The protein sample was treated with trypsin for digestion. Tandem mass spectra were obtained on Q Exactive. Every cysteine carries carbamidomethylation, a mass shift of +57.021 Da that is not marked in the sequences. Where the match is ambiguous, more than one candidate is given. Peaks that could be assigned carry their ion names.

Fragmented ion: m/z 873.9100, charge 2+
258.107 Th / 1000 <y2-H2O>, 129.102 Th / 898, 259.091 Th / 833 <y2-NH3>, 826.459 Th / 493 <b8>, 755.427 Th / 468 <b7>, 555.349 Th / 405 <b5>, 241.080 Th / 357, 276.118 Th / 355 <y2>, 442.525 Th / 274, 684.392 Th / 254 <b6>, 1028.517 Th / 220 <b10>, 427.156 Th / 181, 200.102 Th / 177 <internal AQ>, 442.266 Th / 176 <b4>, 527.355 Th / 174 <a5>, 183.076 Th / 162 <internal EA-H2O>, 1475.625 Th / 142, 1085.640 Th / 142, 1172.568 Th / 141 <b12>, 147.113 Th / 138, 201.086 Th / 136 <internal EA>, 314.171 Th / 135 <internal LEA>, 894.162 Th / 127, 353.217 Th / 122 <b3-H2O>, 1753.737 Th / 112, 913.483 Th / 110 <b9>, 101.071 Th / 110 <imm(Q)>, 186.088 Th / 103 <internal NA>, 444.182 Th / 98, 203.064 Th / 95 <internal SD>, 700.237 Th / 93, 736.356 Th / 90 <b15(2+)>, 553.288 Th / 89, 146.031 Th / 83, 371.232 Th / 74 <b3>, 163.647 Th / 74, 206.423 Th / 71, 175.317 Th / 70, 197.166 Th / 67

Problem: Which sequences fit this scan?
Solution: KLEALEAASDSGNNAQE - 99%

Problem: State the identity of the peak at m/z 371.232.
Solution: The signal at m/z 371.232 is annotated b3: the first 3 residues (KLE), charge 1+.

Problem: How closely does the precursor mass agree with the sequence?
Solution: Calculated m/z: 873.9107; error: -0.8 ppm.

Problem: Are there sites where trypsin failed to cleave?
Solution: The peptide has 1, after K1.

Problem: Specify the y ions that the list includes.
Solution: y2.